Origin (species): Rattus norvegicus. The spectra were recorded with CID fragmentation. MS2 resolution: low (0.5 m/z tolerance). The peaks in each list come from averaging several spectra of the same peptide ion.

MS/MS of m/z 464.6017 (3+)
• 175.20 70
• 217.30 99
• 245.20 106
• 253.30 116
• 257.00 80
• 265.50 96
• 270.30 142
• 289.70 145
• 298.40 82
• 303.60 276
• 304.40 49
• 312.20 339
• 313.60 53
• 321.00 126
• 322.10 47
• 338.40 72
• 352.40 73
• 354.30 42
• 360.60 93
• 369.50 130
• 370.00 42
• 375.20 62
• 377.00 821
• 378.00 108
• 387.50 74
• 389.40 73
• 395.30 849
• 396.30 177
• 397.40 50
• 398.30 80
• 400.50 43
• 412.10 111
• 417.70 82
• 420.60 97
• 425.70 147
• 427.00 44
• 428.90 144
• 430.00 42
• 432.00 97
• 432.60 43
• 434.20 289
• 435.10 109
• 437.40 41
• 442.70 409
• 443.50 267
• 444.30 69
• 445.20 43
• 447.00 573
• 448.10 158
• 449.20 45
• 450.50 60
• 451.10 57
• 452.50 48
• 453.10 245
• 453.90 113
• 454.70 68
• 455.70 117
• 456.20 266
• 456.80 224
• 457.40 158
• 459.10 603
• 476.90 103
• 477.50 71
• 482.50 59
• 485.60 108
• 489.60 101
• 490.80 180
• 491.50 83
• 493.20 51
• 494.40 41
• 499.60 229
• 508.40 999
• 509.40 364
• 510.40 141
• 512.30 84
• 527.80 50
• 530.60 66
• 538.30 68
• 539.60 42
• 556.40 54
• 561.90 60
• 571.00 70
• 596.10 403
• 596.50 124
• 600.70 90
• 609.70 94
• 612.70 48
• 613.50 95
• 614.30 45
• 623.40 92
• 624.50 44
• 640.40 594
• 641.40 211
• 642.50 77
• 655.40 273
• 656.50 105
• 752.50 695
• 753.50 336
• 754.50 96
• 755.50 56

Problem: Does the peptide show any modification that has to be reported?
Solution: No, there is none to report.

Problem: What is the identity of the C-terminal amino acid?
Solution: It is arginine (R).

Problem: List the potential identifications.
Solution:
  IRKNQPFLGYR (confidence 99%)

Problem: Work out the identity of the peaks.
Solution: 175.20 (y1); 270.30 (b2); 321.00 (b5^2+); 369.50 (b6^2+); 377.00 (y6^2+); 395.30 (y3); 396.30 (y3 isotope); 398.30 (b3); 442.70 (b7^2+); 499.60 (b8^2+); 508.40 (y4); 509.40 (y4 isotope); 561.90 (y9^2+); 609.70 (b10^2+); 655.40 (y5); 656.50 (y5 isotope); 752.50 (y6); 753.50 (y6 isotope)

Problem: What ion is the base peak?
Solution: The signal at m/z 508.40 corresponds to y4, namely the last 4 residues (LGYR), charge 1+.